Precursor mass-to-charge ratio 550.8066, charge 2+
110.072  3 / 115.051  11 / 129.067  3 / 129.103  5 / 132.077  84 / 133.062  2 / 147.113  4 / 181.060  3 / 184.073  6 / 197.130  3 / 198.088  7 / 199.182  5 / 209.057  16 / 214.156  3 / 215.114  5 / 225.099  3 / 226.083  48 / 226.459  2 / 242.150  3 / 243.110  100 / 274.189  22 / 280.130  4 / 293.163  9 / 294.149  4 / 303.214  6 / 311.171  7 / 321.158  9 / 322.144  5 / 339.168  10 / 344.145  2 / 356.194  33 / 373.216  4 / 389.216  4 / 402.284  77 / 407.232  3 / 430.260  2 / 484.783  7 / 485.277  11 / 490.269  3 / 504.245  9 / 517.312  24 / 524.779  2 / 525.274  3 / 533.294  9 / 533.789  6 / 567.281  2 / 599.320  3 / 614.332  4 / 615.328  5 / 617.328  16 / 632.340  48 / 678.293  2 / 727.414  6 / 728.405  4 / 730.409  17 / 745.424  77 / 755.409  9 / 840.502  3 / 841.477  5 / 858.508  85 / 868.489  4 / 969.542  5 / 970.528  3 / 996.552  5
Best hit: NQLIDDVRK
Confidence: 99%
PTMs: none
Error: +0.1 ppm
Matched intensity: 65%
Neutral mass: 1099.599 Da
Ions assigned: y1-H2O 129.103, y1 147.113, int. QL-CO 214.156, a2 215.114, b2-H2O 225.099, b2-NH3 226.083, int. QL 242.150, b2 243.110, y2 303.214, b3-NH3 339.168, int. IDD 344.145, b3 356.194, y6²⁺ 373.216, y3 402.284, y8-H2O²⁺ 484.783, y8-NH3²⁺ 485.277, y4 517.312, b5-NH3 567.281, y5-H2O 614.332, y5 632.340, y6-H2O 727.414, y6 745.424, y7-H2O 840.502, y7-NH3 841.477, y7 858.508, y8-NH3 969.542

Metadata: Protease for the digest: trypsin. Fragmentation was done with HCD.